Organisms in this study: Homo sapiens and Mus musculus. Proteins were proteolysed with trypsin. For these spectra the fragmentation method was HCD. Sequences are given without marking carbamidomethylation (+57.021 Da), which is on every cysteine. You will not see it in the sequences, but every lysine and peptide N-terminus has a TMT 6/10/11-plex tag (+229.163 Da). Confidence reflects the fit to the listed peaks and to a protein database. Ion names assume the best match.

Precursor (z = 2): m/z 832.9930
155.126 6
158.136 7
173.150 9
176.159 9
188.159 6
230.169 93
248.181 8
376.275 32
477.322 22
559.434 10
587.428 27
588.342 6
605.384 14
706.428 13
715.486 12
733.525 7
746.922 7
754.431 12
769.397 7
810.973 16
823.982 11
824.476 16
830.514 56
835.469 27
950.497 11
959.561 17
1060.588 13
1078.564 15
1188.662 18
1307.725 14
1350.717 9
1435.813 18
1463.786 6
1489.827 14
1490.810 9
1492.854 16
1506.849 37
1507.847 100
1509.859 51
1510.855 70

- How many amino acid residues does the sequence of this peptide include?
  8 residues.

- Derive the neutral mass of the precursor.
  1663.971 Da, from (m/z − 1.00728) × 2.

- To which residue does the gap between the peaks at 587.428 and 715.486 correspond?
  The match is glutamine (Q): gap 128.058, residue mass 128.059.

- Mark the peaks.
  376.275 y1 +K | 477.322 y2 +T | 605.384 y3 +Q | 706.428 y4 +T | 835.469 y5 +E | 950.497 y6 +D | 1078.564 y7 +Q | 587.428 b1 +K | 715.486 b2 +Q | 830.514 b3 +D | 959.561 b4 +E | 1188.662 b6 +TQ | 559.434 a1 | 823.982 precursor-H2O²⁺ | 824.476 precursor-NH3²⁺ | 230.169 cleaved tag

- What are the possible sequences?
  KQDETQTK (high, 99%)

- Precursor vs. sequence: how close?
  theoretical_mz=832.9929; error=+0.1 ppm.

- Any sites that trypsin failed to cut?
  1 (after K1).

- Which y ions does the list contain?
  y1, y2, y3, y4, y5, y6 and y7.